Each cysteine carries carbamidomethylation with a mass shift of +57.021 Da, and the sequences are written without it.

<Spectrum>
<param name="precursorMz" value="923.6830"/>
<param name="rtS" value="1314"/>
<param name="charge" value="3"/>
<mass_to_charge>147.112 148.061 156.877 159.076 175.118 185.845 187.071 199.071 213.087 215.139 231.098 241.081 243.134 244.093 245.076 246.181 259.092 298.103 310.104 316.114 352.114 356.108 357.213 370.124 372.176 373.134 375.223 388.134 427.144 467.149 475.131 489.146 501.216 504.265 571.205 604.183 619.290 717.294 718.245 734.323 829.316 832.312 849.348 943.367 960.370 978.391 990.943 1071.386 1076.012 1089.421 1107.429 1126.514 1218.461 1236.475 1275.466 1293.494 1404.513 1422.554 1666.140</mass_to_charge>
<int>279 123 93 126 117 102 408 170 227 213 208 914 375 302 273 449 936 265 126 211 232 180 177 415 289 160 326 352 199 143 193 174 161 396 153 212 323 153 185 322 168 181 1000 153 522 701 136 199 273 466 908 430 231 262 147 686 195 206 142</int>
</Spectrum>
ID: IEEESENEEEEEGEEEDDDEEVK, almost certain
Calculated monoisotopic mass: 2768.0316 Da
Precursor error: -1.6 ppm
Backbone bonds with an ion: 18 of 22
Measured neutral mass: 2768.027 Da
Residues whose order the peaks leave open: I1-E2, S5-E6, N7-E8
Labelled peaks: y_7 (849.348), int(EE) (259.092), int(EE-H2O) (241.081), y_9 (1107.429), y_8 (978.391), y_11 (1293.494), b_8 (960.370), b_9 (1089.421), y_2 (246.181), int(EEE-H2O) (370.124), int(EG) (187.071), y_4 (504.265), b_2 (243.134), int(EEE) (388.134), y_3 (375.223), y_5 (619.290), y_6 (734.323), int(EN) (244.093), b_3 (372.176), y_1 (147.112), int(ED) (245.076), int(EEG-H2O) (298.103), y_10 (1236.475), b_10 (1218.461), a_2 (215.139), int(EEG) (316.114), int(EE-CO) (231.098), y_12-H2O (1404.513), int(EDDD) (475.131), y_7-NH3 (832.312), y_3-H2O (357.213), int(EEDD) (489.146), b_4 (501.216), int(ENE) (373.134), b_6 (717.294), int(EG-CO) (159.076)

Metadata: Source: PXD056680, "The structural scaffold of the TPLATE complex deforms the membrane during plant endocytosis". organism=Arabidopsis thaliana. Enzyme used for proteolysis: trypsin.